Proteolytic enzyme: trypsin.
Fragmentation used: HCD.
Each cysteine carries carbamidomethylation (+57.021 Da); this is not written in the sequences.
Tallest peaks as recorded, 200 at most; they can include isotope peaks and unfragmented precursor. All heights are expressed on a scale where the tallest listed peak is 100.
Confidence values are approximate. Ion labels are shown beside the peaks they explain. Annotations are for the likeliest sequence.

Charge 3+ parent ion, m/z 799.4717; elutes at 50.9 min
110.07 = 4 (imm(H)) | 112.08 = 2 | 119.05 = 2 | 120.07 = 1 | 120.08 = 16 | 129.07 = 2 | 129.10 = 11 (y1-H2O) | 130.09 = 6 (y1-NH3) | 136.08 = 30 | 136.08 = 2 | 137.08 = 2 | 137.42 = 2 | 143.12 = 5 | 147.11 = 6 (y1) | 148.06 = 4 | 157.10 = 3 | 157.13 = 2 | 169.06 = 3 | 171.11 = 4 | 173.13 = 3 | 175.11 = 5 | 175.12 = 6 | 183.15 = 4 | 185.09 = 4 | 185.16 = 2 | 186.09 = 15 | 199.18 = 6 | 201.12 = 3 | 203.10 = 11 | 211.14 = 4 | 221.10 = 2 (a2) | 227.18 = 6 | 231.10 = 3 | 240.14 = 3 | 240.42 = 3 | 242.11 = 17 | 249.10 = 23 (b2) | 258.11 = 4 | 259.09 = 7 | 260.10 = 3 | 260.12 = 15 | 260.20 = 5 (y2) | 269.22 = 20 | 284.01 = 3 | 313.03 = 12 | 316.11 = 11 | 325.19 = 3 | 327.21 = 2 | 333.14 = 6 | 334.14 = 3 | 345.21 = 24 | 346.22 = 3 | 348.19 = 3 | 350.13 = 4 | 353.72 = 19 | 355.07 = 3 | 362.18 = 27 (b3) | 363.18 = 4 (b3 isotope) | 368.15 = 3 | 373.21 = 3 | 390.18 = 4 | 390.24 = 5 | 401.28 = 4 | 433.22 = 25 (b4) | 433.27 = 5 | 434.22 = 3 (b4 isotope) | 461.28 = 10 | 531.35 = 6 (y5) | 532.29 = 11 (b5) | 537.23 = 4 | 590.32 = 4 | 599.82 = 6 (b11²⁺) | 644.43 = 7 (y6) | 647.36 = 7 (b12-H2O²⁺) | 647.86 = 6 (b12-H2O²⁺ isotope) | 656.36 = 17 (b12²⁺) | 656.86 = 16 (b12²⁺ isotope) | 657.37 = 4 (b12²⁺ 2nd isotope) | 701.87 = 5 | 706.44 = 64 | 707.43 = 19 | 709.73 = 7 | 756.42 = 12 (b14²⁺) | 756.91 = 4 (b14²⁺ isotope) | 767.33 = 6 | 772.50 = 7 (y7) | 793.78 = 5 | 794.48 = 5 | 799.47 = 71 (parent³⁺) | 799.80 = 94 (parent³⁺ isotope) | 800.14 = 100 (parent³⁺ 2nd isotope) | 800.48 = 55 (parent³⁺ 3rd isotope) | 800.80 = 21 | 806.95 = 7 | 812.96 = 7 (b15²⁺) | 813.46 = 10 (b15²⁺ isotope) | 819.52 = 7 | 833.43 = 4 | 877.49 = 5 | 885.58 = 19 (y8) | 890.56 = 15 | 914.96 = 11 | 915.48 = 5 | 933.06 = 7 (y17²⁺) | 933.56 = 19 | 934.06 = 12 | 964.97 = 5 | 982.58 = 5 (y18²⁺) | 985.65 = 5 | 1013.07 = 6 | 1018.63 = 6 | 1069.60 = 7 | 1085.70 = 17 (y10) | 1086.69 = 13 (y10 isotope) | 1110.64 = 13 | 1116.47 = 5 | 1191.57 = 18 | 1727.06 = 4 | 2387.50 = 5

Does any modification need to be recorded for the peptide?
Yes. Modification(s): cyclisation to pyroglutamate on the N-terminus.

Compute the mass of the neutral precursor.
Taking the proton mass 1.00728 off the m/z and then multiplying by 3 gives 2395.393 Da.

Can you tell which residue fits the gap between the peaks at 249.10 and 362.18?
The observed gap, 113.08, agrees with the residue mass of leucine or isoleucine (L/I), 113.08.

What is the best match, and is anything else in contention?
(pyro)-QHLAVSHEKGKITVLQLSALLK
Confidence in the match: near certain, 99%

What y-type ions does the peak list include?
y1, y2, y5, y6, y7, y8, y10, y17 and y18.

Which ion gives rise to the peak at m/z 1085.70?
The ion at m/z 1085.70 is y10, corresponding to the last 10 residues (TVLQLSALLK), charge 1+.

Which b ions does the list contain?
b2, b3, b4, b5, b11, b12, b14 and b15.

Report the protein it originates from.
E3 ubiquitin-protein ligase UBR4 (UBR4, Q5T4S7), residues 1910 to 1931.